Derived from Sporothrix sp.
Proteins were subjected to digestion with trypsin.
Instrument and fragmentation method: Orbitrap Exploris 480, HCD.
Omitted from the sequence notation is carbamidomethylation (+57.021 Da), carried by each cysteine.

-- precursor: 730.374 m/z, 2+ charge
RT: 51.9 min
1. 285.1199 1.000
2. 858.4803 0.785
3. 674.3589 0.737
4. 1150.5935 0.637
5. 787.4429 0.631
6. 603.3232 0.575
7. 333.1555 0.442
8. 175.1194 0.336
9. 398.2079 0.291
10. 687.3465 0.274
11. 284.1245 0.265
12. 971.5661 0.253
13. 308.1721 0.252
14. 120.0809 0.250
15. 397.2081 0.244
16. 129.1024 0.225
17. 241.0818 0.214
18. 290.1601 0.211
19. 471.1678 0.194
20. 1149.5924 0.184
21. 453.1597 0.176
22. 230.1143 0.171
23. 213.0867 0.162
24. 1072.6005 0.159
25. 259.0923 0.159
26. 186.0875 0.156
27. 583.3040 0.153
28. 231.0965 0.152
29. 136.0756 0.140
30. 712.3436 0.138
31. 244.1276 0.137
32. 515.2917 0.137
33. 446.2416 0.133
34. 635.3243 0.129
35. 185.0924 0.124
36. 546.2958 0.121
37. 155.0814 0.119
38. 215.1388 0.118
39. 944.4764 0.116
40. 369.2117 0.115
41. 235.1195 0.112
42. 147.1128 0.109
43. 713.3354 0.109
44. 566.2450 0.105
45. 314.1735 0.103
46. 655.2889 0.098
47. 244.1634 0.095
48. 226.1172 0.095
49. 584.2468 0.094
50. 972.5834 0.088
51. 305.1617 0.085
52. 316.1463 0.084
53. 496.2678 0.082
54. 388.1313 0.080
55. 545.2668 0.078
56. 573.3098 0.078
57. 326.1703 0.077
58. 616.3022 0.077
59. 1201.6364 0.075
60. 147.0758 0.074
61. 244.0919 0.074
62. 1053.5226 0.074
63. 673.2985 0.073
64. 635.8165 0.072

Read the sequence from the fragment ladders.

At charge 2+, a precursor m/z of 730.374 gives a neutral mass of 1458.733 Da.

Take water plus a proton (19.018) as the start and read the y series from the C-terminus:
y1 175.1194: +156.1016 = R
y(n) 546.2958: +371.1764 = residues not identified by this step
y(n) 603.3232: +57.0274 = G
y(n) 674.3589: +71.0357 = A
y(n) 787.4429: +113.0840 = L/I
y(n) 858.4803: +71.0374 = A
y(n) 971.5661: +113.0858 = L/I
y(n) 1072.6005: +101.0344 = T
y(n) 1201.6364: +129.0359 = E
From the last y ion to the intact peptide (MH+): 258.10 = possibly E + E

b ladder, starting at 1.007 for a proton, read from the N-terminus:
b2 259.0923: +258.0850 = possibly E + E
b3 388.1313: +129.0390 = E
b(n) 673.2985: +285.1672 = a gap that could be V + W

Partial sequence: <258.0850>ETLALAG<371.1764>R. Leu and Ile weigh the same, so both are written L.

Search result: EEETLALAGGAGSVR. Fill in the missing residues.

258.0850 Da is EE, whose residues add up to 258.085.
371.1764 Da is GAGSV, whose residues add up to 371.180.
The peptide's calculated mass is 1458.731 Da.

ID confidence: 99%
Peak labels: 858.4803 (y(10)), 674.3589 (y(8)), 787.4429 (y(9)), 603.3232 (y(7)), 175.1194 (y(1)), 971.5661 (y(11)), 241.0818 (b(2)-H2O), 471.1678 (b(4)-H2O), 1072.6005 (y(12)), 259.0923 (b(2)), 186.0875 (AGG internal), 231.0965 (a(2)), 244.1276 (GSV internal), 546.2958 (y(6)), 655.2889 (b(6)-H2O), 226.1172 (GSV-H2O internal), 584.2468 (b(5)-H2O), 388.1313 (b(3)), 1201.6364 (y(13)), 673.2985 (b(6))